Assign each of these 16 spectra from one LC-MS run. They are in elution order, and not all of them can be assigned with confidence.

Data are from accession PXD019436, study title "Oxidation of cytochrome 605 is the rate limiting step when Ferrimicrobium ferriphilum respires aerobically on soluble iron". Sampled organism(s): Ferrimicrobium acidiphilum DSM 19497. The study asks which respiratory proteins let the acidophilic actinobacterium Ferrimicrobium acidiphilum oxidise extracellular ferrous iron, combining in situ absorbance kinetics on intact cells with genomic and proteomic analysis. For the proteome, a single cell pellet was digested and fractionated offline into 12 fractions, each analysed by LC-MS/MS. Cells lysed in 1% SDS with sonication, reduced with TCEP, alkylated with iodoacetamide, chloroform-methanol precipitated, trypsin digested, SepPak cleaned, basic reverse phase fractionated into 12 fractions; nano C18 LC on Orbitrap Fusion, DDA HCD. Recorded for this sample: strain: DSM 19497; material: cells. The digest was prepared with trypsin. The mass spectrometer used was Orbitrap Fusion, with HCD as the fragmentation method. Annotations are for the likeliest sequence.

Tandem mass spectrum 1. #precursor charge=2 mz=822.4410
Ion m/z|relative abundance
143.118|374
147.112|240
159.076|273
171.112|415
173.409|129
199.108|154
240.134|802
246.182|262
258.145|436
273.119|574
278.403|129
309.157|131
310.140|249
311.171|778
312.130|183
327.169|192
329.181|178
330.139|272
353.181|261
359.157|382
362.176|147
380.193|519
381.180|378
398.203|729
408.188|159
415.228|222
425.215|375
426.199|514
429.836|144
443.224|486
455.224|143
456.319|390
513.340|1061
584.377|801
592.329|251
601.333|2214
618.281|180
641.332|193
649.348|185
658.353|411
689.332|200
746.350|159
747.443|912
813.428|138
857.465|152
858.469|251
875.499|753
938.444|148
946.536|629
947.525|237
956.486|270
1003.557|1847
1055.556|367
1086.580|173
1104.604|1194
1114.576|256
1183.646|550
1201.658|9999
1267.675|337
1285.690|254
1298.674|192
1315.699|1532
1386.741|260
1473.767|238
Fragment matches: a(2) (143.118); y(1) (147.112); int(SA) (159.076); b(2) (171.112); int(PT) (199.108); b(3)-H2O (240.134); y(2) (246.182); b(3) (258.145); int(SAN) (273.119); b(4)-H2O (311.171); int(PTGA) (327.169); b(4) (329.181); a(5) (415.228); b(5)-H2O (425.215); b(5)-NH3 (426.199); b(5) (443.224); int(PTGAQ) (455.224); y(4) (456.319); y(5) (513.340); y(6) (584.377); y(12)-H2O 2+ (592.329); y(12) 2+ (601.333); b(7) (641.332); y(13)-H2O 2+ (649.348); y(13) 2+ (658.353); y(7) (747.443); parent-H2O 2+ (813.428); y(8)-NH3 (858.469); y(8) (875.499); y(9) (946.536); y(10) (1003.557); y(11) (1104.604); y(12)-H2O (1183.646); y(12) (1201.658); y(13)-NH3 (1298.674); y(13) (1315.699); y(14) (1386.741); y(15) (1473.767)
Rank 1: GLSANPTGAQYAGPIVK - 99%
Modified residues: none | Protein match: Penicillin-binding protein A (pbpA, A0A0D8FUB7) | Taxon: Ferrimicrobium acidiphilum | Cleavage: one end was not made by the enzyme

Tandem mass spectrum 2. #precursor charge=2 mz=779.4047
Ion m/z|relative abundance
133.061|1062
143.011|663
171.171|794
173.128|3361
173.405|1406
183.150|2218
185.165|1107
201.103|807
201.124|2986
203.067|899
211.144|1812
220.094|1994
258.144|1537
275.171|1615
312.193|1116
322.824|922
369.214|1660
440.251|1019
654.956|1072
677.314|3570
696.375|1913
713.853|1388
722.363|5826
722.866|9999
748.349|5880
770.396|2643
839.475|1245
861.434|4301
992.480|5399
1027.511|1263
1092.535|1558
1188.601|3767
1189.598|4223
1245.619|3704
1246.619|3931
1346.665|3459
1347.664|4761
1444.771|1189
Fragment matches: a(2) (183.150); b(2) (211.144); y(2)-NH3 (258.144); y(2) (275.171); b(3) (312.193); b(4) (369.214); y(6) (677.314); b(7) (696.375); y(14)-NH3 2+ (713.853); y(14) 2+ (722.363); y(14) 2+ iso1 (722.866); y(7) (748.349); parent-NH3 2+ (770.396); y(8) (861.434); y(9) (992.480); y(11) (1188.601); y(11) iso1 (1189.598); y(12) (1245.619); y(12) iso1 (1246.619); y(13) (1346.665); y(13) iso1 (1347.664)
Rank 1: LPTGPVMIAGSEEQK with an M+1 precursor - 99%
Modified residues: none | Protein match: Acyl-CoA dehydrogenase (mmgC3, A0A0D8FUZ2) | Taxon: Ferrimicrobium acidiphilum

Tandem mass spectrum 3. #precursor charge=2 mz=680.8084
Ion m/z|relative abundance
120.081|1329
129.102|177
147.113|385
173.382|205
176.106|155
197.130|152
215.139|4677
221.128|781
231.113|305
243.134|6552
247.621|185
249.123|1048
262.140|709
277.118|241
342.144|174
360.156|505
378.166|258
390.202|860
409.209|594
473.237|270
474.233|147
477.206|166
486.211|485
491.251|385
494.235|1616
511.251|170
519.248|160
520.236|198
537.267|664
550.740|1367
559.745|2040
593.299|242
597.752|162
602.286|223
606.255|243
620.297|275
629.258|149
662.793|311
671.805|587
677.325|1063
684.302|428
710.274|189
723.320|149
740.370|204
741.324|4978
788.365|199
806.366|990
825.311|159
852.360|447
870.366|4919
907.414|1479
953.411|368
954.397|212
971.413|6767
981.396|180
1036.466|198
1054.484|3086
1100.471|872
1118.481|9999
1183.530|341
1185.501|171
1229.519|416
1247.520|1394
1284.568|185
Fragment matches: imm. F (120.081); y(1)-H2O (129.102); y(1) (147.113); a(2) (215.139); int(FT-CO) (221.128); int(FT-H2O) (231.113); b(2) (243.134); int(FT) (249.123); y(2) (262.140); int(EF) (277.118); int(EFT-H2O) (360.156); int(EFT) (378.166); b(3) (390.202); y(3) (409.209); b(4)-H2O (473.237); y(8)-H2O 2+ (477.206); y(8) 2+ (486.211); b(4) (491.251); y(4)-NH3 (520.236); y(4) (537.267); y(9)-H2O 2+ (550.740); y(9) 2+ (559.745); b(5)-H2O (602.286); b(5) (620.297); parent-H2O 2+ (671.805); y(6)-CH4SO (677.325); y(5) (684.302); y(6)-H2O (723.320); y(6) (741.324); y(7)-CH4SO (806.366); y(7)-H2O (852.360); y(7) (870.366); y(8)-CH4SO (907.414); y(8)-H2O (953.411); y(8) (971.413); y(9)-CH4SO (1054.484); y(9)-H2O (1100.471); y(9) (1118.481); y(10)-CH4SO (1183.530); y(10)-H2O (1229.519); y(10) (1247.520)
Rank 1: LEFTEGM(ox)QFDK - 99%
Modified residues: oxidation on M7 | Protein match: Chaperonin GroEL (groEL2, A0A0D8FX83) | Taxon: Ferrimicrobium acidiphilum | Cleavage: one end was not made by the enzyme

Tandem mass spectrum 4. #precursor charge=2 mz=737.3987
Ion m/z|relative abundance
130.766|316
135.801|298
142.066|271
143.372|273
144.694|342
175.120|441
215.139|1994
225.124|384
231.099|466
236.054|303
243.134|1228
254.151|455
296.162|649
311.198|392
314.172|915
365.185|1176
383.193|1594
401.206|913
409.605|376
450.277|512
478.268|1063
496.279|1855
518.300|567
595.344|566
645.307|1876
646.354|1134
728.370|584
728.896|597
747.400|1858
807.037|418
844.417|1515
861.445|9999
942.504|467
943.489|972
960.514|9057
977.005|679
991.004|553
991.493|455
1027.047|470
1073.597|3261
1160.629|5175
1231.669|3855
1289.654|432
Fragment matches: y(1) (175.120); a(2) (215.139); b(2)-H2O (225.124); b(2) (243.134); b(3)-H2O (296.162); b(3) (314.172); b(4)-H2O (383.193); b(4) (401.206); b(5)-H2O (496.279); y(4) (518.300); b(6)-H2O (595.344); y(5) (646.354); y(6) (747.400); y(7)-NH3 (844.417); y(7) (861.445); y(8)-H2O (942.504); y(8)-NH3 (943.489); y(8) (960.514); y(9) (1073.597); y(10) (1160.629); y(11) (1231.669)
Rank 1: ELASLVNTQTIQ(deam)R - 90%
Modified residues: deamidation on Q12 | Protein match: phosphoribosylaminoimidazolesuccinocarboxamide synthase (purC1, A0A0D8FWD6) | Taxon: Ferrimicrobium acidiphilum

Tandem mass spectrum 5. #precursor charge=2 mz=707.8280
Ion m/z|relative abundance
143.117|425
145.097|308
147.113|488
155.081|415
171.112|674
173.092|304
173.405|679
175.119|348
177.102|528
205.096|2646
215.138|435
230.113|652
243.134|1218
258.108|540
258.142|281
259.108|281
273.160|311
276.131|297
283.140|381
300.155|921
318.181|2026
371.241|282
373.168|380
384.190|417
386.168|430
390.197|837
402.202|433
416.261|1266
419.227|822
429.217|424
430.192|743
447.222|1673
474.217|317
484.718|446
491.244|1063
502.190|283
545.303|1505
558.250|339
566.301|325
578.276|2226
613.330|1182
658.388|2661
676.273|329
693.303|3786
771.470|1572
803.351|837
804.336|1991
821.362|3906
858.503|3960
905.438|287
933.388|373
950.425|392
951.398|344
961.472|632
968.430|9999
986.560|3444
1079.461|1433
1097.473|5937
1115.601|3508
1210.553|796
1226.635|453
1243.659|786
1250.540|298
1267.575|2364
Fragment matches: int(GL-CO) (143.117); y(1) (147.113); int(GL) (171.112); a(2) (177.102); b(2) (205.096); int(LE-CO) (215.138); int(LE) (243.134); y(2)-H2O (258.142); int(FQ) (276.131); int(GLE) (300.155); b(3) (318.181); y(3)-NH3 (373.168); y(3) (390.197); a(4) (419.227); b(4)-H2O (429.217); b(4) (447.222); y(4)-NH3 (474.217); y(8) 2+ (484.718); y(4) (491.244); y(5) (578.276); y(6)-NH3 (676.273); y(6) (693.303); y(7)-H2O (803.351); y(7)-NH3 (804.336); y(7) (821.362); y(8)-H2O (950.425); y(8)-NH3 (951.398); y(8) (968.430); y(9)-H2O (1079.461); y(9) (1097.473); y(10) (1210.553); y(11) (1267.575)
Rank 1: FGLEFQDSTNQ(deam)K - 95%
Modified residues: deamidation on Q11 | Protein match: Threonine--tRNA ligase (thrZ, A0A0D8FXE8) | Taxon: Ferrimicrobium acidiphilum

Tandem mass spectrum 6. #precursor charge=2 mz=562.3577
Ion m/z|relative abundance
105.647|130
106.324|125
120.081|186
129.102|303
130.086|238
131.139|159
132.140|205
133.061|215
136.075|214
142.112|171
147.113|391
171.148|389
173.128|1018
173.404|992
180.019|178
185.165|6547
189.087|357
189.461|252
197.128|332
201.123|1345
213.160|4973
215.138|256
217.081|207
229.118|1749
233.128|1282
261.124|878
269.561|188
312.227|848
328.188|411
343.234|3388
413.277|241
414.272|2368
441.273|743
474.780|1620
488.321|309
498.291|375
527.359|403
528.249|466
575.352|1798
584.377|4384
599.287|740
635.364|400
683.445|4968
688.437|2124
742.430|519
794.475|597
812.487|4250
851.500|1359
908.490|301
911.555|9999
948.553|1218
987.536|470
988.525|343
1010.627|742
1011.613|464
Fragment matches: y(1)-H2O (129.102); y(1)-NH3 (130.086); y(1) (147.113); a(2) (185.165); int(PV) (197.128); int(VE-CO) (201.123); b(2) (213.160); int(VE) (229.118); b(3) (312.227); int(VVE) (328.188); y(3) (343.234); a(4) (413.277); y(4) (414.272); b(4) (441.273); y(5) (527.359); y(6) (584.377); y(7) (683.445); y(8)-H2O (794.475); y(8) (812.487); y(9) (911.555); y(10) (1010.627)
Rank 1: LVVEVGIAPVK - 99%
Modified residues: none | Protein match: Phage tail sheath protein (FEAC_28460, A0A0D8FR14) | Taxon: Ferrimicrobium acidiphilum

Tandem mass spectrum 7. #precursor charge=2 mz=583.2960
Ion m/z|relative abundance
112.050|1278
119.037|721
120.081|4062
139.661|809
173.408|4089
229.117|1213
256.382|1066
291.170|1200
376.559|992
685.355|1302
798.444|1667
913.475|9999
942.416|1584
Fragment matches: imm. F (120.081); int(LD) (229.117); b(7) (685.355); b(8) (798.444); b(9) (913.475)
Rank 1: RGLEATGLDFS - 80%

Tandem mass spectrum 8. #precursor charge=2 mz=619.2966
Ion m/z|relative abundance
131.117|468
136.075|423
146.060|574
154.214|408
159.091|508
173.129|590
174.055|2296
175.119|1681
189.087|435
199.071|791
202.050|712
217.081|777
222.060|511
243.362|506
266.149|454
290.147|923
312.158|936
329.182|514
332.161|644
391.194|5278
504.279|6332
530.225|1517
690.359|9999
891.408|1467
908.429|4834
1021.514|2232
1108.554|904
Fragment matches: imm. W (159.091); y(1) (175.119); a(2) (189.087); b(2)-H2O (199.071); b(2) (217.081); y(2) (290.147); b(3)-H2O (312.158); int(LW(diox)) (332.161); y(3) (391.194); y(4) (504.279); b(4)-H2O (530.225); y(5) (690.359); y(6)-NH3 (891.408); y(6) (908.429); y(7) (1021.514); y(8) (1108.554)
Rank 1: ESLW(diox)WLTDR - 90%
Modified residues: dioxidation on W4 | Protein match: ATP-binding protein (FEAC_18530, A0A0D8FTV0) | Taxon: Ferrimicrobium acidiphilum

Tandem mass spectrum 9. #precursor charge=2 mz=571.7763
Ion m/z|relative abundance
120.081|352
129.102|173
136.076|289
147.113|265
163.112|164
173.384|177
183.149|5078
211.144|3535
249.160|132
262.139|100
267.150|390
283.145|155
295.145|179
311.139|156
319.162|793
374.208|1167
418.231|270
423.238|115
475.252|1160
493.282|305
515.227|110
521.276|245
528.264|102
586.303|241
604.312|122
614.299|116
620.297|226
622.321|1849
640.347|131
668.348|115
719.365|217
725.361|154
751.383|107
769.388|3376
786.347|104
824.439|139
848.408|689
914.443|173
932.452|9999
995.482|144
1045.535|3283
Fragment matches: imm. F (120.081); a(2) (267.150); b(2) (295.145); b(5)-H2O (604.312); y(4) (620.297); b(5) (622.321); y(5) (719.365); y(6) (848.408); y(7) (995.482)
Rank 1: FFEVVC(cam)WR - 80%

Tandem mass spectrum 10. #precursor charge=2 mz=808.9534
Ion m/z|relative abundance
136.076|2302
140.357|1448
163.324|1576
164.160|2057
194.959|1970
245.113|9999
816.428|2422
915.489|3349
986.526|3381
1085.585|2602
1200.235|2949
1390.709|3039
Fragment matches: y(8) (816.428); y(9) (915.489); y(10) (986.526); y(11) (1085.585); y(14) (1390.709)
Rank 1: ILASFVAVAETSGVPR - 90%
Modified residues: none | Protein match: Methylmalonyl-CoA mutase large subunit (mutB, A0A0D8FW88) | Taxon: Ferrimicrobium acidiphilum | Cleavage: one end was not made by the enzyme

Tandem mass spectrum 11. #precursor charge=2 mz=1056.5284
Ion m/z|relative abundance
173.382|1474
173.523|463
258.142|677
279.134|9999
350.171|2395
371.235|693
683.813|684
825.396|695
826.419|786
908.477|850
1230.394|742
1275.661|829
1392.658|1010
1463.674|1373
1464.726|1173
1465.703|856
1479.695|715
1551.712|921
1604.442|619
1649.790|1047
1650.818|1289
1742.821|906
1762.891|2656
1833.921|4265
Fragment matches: y(2) (279.134); y(3) (350.171); b(4) (371.235); b(16) 2+ (825.396); b(12) (1275.661); b(16) (1649.790); b(17) (1762.891); b(18) (1833.921)
Rank 1: LGISPDDVEVLHSDTAIAPY - 90%
Modified residues: none | Protein match: Carbon monoxide dehydrogenase large chain (cutL1, A0A0D8FW69) | Taxon: Ferrimicrobium acidiphilum | Cleavage: one end was not made by the enzyme

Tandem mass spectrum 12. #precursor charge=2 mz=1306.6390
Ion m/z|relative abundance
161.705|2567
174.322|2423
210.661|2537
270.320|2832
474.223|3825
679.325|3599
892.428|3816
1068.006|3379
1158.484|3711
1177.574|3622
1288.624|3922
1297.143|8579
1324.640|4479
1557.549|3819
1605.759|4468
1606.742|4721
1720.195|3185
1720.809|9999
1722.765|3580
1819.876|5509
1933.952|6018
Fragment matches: b(6) (679.325); y(10) (1177.574); parent-H2O 2+ (1297.143); y(11) (1324.640); y(14) (1605.759); y(15) (1720.809); y(16) (1819.876)
Rank 1: EYVSSLLVDSGHFDEAQIEAFVR with an M+1 precursor - 90%
Modified residues: none | Protein match: Glucose-6-phosphate 1-dehydrogenase (zwf1, A0A0D8FXE6) | Taxon: Ferrimicrobium acidiphilum

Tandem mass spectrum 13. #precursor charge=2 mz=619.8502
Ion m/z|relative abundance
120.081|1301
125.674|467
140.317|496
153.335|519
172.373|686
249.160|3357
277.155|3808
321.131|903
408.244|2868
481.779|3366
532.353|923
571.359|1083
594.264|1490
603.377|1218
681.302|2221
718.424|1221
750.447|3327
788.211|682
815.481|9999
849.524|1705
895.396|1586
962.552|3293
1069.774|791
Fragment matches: imm. F (120.081); a(2) (249.160); b(2) (277.155); y(7) 2+ (408.244); y(8) 2+ (481.779); y(5) (571.359); y(6) (718.424); y(7) (815.481); y(8) (962.552)
Rank 1: LYFPFSPVLR - 90%
Modified residues: none | Protein match: Nicotinate phosphoribosyltransferase (pncB1, A0A0D8FYM0) | Taxon: Ferrimicrobium acidiphilum | Cleavage: one end was not made by the enzyme

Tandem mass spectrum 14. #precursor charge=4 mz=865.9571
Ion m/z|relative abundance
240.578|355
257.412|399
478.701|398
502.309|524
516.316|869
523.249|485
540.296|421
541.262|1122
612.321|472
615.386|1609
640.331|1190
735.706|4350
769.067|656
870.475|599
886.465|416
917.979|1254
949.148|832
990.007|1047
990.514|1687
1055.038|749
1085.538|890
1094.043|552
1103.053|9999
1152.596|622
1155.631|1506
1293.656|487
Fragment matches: b(5) (516.316); int(PDISQ) (541.262); y(18) 3+ (612.321); b(6) (615.386); int(PDISQV) (640.331); y(22) 3+ (735.706); y(8) (870.475); y(18) 2+ (917.979); y(20) 2+ (990.007); y(20) 2+ iso1 (990.514); y(22)-H2O 2+ (1094.043); y(22) 2+ (1103.053); y(23) 2+ (1152.596); b(11) (1155.631); y(13) (1293.656)
Rank 1: VGVIFVPDISQVPEGSPIMLSAHGSAPEVVEAAR with an M+2 precursor - 90%
Modified residues: none | Protein match: 4-hydroxy-3-methylbut-2-enyl diphosphate reductase (ispH, A0A0D8FRX4) | Taxon: Ferrimicrobium acidiphilum

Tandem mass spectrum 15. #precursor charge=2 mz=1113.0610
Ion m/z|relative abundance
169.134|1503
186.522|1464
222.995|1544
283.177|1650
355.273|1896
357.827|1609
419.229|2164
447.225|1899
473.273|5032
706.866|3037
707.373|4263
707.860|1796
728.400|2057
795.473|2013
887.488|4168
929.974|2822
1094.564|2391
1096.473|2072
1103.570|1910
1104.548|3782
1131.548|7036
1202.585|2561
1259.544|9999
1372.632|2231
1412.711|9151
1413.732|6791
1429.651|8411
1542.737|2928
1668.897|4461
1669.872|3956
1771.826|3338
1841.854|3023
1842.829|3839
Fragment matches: y(4) (473.273); b(8) (795.473); y(9) (1096.473); y(10) (1259.544); y(11) (1372.632); y(12) (1429.651); y(13) (1542.737); y(16) (1841.854)
Rank 1: LIGVANNLGIYSEEYDPTQK with an M+1 precursor - 90%
Modified residues: none | Protein match: Trehalase (FEAC_05640, A0A0D8FX71) | Taxon: Ferrimicrobium acidiphilum

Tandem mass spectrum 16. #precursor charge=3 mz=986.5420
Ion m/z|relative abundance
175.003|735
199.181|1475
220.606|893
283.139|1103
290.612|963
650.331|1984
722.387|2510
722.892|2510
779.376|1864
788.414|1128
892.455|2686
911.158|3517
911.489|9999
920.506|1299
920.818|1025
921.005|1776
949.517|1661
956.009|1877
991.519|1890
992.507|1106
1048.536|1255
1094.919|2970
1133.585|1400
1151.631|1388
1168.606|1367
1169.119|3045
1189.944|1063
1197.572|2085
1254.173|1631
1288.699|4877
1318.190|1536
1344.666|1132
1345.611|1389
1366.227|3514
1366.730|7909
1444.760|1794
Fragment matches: a(2) (199.181); int(PGAG) (283.139); y(6) (650.331); y(7) (779.376); y(8) (892.455); y(27) 3+ (911.158); y(27) 3+ iso1 (911.489); y(9) (991.519); y(22) 2+ (1168.606); y(12) (1288.699); y(27) 2+ (1366.227); y(27) 2+ iso1 (1366.730)
Rank 1: ILPGAGIAAVIAHLEQDPSLVIQ(deam)GAEAFR - 90%
Modified residues: deamidation on Q23 | Protein match: DUF885 domain-containing protein (FEAC_05090, A0A0D8FX93) | Taxon: Ferrimicrobium acidiphilum